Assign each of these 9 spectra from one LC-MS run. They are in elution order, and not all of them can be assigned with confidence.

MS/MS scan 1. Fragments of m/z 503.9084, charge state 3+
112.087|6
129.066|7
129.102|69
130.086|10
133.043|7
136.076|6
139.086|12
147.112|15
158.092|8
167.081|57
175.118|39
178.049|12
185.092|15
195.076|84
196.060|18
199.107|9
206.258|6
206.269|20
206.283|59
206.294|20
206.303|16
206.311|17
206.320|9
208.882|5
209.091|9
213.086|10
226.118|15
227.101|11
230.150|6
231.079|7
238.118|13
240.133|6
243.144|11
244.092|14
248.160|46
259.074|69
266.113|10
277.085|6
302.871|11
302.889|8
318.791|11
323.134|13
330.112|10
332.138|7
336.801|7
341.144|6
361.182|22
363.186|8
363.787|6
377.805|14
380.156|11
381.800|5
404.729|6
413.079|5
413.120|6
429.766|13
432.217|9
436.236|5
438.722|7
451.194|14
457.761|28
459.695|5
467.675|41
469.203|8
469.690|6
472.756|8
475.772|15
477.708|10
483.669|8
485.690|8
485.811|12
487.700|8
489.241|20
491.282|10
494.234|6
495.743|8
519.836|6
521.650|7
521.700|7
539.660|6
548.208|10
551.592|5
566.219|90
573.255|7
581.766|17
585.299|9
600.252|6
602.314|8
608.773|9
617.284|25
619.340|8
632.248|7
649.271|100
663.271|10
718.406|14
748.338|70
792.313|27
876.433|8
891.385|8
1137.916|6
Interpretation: no confident match

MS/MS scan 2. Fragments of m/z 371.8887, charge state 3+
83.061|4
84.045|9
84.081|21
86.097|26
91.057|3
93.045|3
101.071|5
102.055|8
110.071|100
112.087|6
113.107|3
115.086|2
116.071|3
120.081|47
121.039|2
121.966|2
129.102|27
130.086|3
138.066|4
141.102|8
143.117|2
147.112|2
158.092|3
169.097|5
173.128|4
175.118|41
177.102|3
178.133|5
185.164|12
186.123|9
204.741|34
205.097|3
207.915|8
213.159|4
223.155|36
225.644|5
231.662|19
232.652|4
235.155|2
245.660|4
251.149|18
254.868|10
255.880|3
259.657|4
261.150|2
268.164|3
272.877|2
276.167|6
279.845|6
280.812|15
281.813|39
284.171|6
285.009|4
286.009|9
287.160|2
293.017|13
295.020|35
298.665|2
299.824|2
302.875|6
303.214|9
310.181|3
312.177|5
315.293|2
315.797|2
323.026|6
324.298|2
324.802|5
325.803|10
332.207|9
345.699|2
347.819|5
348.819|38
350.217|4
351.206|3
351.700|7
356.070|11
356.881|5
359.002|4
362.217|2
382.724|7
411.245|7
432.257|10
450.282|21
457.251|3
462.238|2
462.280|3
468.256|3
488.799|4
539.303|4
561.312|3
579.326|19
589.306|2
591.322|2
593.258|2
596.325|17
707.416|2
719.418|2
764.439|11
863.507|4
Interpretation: HIVK[+57.0215]EFKR - 0.75
Peak identities:
- 175.118: y1
- 303.214: y2
- 450.282: y3
- 225.644: y3++
- 579.326: y4
- 764.439: y5
- 382.724: y5++
- 863.507: y6
- 432.257: y6++
- 488.799: y7++
- 251.149: b2
- 350.217: b3
- 158.092: y1-NH3
- 561.312: y4-H2O
- 332.207: b3-H2O
- 259.657: b4-NH3++
- 223.155: a2
- 185.164: IV-CO internal
- 213.159: IV internal
- 84.045: immonium E-H2O
- 84.081: immonium K-NH3
- 86.097: immonium L/I
- 102.055: immonium E
- 110.071: immonium H
- 112.087: immonium R-NH3
- 120.081: immonium F

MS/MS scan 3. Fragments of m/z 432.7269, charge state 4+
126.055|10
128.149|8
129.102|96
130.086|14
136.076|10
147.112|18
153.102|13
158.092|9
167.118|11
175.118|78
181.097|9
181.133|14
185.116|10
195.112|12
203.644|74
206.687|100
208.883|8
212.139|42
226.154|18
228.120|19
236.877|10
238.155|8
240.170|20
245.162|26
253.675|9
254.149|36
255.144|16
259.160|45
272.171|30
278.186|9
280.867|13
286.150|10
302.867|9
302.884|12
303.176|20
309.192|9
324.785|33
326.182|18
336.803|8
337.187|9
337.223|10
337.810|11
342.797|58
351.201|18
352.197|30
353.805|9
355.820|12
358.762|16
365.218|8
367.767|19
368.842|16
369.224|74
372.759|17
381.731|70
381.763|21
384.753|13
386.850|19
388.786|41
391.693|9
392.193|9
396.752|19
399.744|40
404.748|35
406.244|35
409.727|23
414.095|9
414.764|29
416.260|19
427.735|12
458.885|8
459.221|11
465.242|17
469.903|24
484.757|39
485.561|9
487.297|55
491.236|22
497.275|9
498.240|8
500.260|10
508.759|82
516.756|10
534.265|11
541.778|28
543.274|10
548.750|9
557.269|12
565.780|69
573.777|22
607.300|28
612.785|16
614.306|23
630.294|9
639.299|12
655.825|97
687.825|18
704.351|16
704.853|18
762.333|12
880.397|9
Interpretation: KKPPM[+15.9949]NSMR[+28.0313]GGMPPR - 0.85
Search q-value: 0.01; Organism: Mus musculus
Peak identities:
- 175.118: y1
- 272.171: y2
- 369.224: y3
- 185.116: y3++
- 500.260: y4
- 614.306: y6
- 465.242: y8++
- 508.759: y9++
- 565.780: y10++
- 639.299: y11++
- 687.825: y12++
- 458.885: y12+++
- 491.236: y13+++
- 129.102: b2++
- 226.154: b4++
- 158.092: y1-NH3
- 255.144: y2-NH3
- 352.197: y3-NH3
- 557.269: y10-NH3++
- 607.300: y11-CH4SO++
- 630.294: y11-H2O++
- 655.825: y12-CH4SO++
- 240.170: b2-NH3
- 337.223: b3-NH3
- 391.693: b7-NH3++
- 459.221: y12+++ M+1

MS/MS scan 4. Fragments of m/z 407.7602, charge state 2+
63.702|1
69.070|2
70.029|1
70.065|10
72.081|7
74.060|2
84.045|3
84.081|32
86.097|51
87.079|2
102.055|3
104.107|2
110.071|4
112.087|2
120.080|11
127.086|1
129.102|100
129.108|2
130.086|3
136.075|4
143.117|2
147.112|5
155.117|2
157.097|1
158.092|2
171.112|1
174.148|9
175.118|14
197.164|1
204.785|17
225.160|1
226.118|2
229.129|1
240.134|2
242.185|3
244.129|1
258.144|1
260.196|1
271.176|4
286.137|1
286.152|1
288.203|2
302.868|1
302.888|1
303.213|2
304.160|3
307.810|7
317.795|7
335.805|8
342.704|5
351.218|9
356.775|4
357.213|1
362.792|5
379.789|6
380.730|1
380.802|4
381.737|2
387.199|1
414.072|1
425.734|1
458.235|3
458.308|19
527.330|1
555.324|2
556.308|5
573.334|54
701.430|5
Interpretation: IKN[+0.9840]GILR - 0.99
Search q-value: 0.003; Organism: Mus musculus
Peak identities:
- 175.118: y1
- 288.203: y2
- 458.308: y4
- 573.334: y5
- 701.430: y6
- 351.218: y6++
- 242.185: b2
- 357.213: b3
- 158.092: y1-NH3
- 271.176: y2-NH3
- 556.308: y5-NH3
- 342.704: y6-NH3++
- 225.160: b2-NH3
- 286.137: N[+0.9840]GI internal
- 84.081: immonium K-NH3
- 86.097: immonium L/I
- 112.087: immonium R-NH3

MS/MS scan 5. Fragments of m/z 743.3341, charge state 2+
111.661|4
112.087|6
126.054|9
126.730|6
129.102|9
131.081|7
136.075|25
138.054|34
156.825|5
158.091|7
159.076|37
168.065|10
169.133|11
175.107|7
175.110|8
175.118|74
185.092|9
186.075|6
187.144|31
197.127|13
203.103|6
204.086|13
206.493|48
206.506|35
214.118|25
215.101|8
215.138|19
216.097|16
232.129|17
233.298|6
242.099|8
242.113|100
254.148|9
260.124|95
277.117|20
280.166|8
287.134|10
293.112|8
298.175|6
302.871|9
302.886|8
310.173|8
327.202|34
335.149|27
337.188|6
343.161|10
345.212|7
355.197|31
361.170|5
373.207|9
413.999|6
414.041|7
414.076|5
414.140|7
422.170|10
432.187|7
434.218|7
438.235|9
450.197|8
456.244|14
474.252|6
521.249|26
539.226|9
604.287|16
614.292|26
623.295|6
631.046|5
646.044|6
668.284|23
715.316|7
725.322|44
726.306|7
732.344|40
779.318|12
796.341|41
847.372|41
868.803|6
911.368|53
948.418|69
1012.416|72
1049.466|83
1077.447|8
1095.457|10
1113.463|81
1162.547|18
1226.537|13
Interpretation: TGTLTTN[+0.9840]QM[+15.9949]SVC[+57.0215]R - 0.98
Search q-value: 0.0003
Peak identities:
- 175.118: y1
- 335.149: y2
- 434.218: y3
- 521.249: y4
- 668.284: y5
- 796.341: y6
- 911.368: y7
- 1012.416: y8
- 1113.463: y9
- 1226.537: y10
- 159.076: b2
- 260.124: b3
- 373.207: b4
- 474.252: b5
- 158.091: y1-NH3
- 604.287: y5-CH4SO
- 732.344: y6-CH4SO
- 779.318: y6-NH3
- 847.372: y7-CH4SO
- 948.418: y8-CH4SO
- 1049.466: y9-CH4SO
- 1095.457: y9-H2O
- 1162.547: y10-CH4SO
- 242.113: b3-H2O
- 355.197: b4-H2O
- 456.244: b5-H2O
- 131.081: a2
- 232.129: a3
- 345.212: a4
- 175.107: TT-CO internal
- 185.092: TT-H2O internal
- 187.144: TL-CO internal
- 197.127: TL-H2O internal
- 203.103: TT internal
- 215.138: TL internal
- 112.087: immonium R-NH3

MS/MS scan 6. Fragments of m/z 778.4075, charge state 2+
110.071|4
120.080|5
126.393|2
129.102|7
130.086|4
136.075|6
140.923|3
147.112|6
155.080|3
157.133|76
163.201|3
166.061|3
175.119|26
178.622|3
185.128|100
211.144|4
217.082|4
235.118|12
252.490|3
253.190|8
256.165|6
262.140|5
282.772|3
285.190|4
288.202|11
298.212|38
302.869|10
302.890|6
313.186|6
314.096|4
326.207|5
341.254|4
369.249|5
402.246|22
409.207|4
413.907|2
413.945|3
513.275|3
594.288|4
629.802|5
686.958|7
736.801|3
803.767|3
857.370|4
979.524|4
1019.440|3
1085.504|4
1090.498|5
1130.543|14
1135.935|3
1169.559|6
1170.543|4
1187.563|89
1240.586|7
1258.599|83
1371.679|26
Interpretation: ALLAGKDSETGE[-18.0106]NIR - 0.60 or ALLAGKDS[-18.0106]ETGENIR - 0.05 or ALLAGKDSET[-18.0106]GENIR - 0.05 or ALLAGKDSE[-18.0106]TGENIR - 0.05
Peak identities for the leading candidate:
- 175.119: y1
- 288.202: y2
- 402.246: y3
- 513.275: y4
- 1130.543: y10
- 1187.563: y11
- 594.288: y11++
- 1258.599: y12
- 629.802: y12++
- 1371.679: y13
- 185.128: b2
- 298.212: b3
- 369.249: b4
- 1169.559: y11-H2O
- 1170.543: y11-NH3
- 1240.586: y12-H2O
- 157.133: a2
- 341.254: a4
- 217.082: SE internal

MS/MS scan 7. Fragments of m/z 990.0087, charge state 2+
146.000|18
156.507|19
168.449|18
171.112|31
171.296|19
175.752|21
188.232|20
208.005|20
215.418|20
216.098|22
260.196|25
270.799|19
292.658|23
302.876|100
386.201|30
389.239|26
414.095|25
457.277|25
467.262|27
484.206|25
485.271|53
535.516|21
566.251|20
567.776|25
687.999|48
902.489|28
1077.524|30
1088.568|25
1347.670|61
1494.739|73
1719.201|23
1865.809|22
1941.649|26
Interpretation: [+42.0106]-KSQVFSTAADGQTQVEIK - 0.90
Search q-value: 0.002; Organism: Mus musculus
Peak identities:
- 260.196: y2
- 389.239: y3
- 902.489: y8
- 1088.568: y10
- 1347.670: y13
- 1494.739: y14
- 171.112: b1
- 386.201: b3
- 485.271: b4
- 1077.524: b10
- 567.776: b11++
- 467.262: b4-H2O
- 457.277: a4
- 216.098: SQ internal

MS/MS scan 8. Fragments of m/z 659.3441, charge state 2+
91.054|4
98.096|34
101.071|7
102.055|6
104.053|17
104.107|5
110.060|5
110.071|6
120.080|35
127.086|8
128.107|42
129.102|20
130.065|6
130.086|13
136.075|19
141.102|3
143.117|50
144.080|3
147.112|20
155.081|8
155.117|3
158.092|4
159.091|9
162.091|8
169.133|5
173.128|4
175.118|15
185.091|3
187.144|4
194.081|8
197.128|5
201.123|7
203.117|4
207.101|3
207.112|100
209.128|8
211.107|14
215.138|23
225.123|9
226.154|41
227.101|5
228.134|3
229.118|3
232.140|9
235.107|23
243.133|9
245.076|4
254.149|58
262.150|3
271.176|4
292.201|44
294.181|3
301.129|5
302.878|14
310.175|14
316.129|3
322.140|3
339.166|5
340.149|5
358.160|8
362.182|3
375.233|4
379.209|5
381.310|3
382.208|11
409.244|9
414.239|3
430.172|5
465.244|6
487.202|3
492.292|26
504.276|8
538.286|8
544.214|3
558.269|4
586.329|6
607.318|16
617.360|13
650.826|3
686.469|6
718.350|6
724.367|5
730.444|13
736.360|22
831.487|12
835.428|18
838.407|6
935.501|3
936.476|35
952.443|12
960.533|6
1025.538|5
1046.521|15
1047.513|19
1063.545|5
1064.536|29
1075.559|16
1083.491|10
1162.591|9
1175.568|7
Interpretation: [+42.0106]-LSDETLLEISR - 0.70
Peak identities:
- 175.118: y1
- 262.150: y2
- 375.233: y3
- 504.276: y4
- 617.360: y5
- 730.444: y6
- 831.487: y7
- 960.533: y8
- 1075.559: y9
- 538.286: y9++
- 1162.591: y10
- 243.133: b2
- 358.160: b3
- 487.202: b4
- 158.092: y1-NH3
- 225.123: b2-H2O
- 340.149: b3-H2O
- 128.107: a1
- 215.138: a2
- 102.055: immonium E

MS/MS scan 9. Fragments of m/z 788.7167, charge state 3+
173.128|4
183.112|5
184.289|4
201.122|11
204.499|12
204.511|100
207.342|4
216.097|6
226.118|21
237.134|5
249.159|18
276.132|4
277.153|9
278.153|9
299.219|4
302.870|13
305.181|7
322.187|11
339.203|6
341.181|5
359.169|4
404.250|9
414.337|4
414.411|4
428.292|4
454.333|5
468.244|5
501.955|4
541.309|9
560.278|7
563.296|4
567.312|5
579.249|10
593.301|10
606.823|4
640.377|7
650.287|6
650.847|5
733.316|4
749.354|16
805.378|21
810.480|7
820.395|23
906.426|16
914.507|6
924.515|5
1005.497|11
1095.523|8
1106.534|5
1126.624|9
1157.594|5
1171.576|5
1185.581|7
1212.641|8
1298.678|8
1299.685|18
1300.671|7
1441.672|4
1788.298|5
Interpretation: ATELASDVRYHQQYHREMK picked at isotope +2 - 0.55 or LSC[+57.0215]KASGFNIKDYYM[+15.9949]HWVK picked at isotope +1 - 0.05
Peak identities for the leading candidate:
- 278.153: y2
- 563.296: y4
- 560.278: y8++
- 1095.523: y17++
- 1106.534: b10
- 468.244: b5-H2O

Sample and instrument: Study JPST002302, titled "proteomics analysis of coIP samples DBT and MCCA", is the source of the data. The sample derives from Mus musculus. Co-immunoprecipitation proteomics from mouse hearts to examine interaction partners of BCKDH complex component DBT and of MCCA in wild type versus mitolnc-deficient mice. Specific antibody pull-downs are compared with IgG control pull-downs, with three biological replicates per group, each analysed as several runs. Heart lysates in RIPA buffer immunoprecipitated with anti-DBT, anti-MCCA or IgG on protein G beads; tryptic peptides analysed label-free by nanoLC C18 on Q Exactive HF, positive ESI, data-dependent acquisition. Sample details: genotype: wild type; treatment: IgG control pull-down. Enzyme: trypsin. These are HCD spectra.